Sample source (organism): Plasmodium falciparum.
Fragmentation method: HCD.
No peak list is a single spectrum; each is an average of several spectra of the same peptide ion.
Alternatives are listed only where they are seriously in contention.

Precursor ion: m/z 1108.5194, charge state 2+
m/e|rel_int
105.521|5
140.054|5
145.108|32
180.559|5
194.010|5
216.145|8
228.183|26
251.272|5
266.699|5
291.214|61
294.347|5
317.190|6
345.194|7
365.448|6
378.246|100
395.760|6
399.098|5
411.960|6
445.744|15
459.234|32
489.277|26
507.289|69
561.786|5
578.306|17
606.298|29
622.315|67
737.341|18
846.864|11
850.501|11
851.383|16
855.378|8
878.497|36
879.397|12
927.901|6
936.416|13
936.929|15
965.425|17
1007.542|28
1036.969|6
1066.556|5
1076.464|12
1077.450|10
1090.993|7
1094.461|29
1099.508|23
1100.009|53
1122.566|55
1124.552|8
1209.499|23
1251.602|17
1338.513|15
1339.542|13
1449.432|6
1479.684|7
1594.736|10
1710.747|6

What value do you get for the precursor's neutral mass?
It is 2215.024 Da, since (m/z − 1.00728) × 2 gives that value.

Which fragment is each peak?
- 291.214: y1+
- 378.246: y2+
- 507.289: y3+
- 622.315: y4+
- 737.341: y5+
- 851.383: y6+
- 965.425: y7+
- 1094.461: y8+
- 1209.499: y9+
- 879.397: y12++
- 936.416: y13++
- 216.145: b1+
- 345.194: b2+
- 459.234: b3+
- 606.298: b4+
- 878.497: b5+
- 1007.542: b6+
- 1122.566: b7+
- 561.786: b7++
- 1251.602: b8+
- 1479.684: b10+
- 1594.736: b11+
- 855.378: b12++
- 489.277: y3-H2O+
- 1076.464: y8-H2O+
- 1077.450: y8-NH3+
- 927.901: y13-NH3++
- 846.864: b12-NH3++
- 317.190: a2+
- 578.306: a4+
- 850.501: a5+
- 1099.508: precursor-H2O++
- 1100.009: precursor-NH3++
- 145.108: intact tag
- 936.929: y13++ isotope

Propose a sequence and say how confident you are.
- (+144.10)-AENFK(+144.10)EDENNDDESK(+144.10) (almost certain, 99%)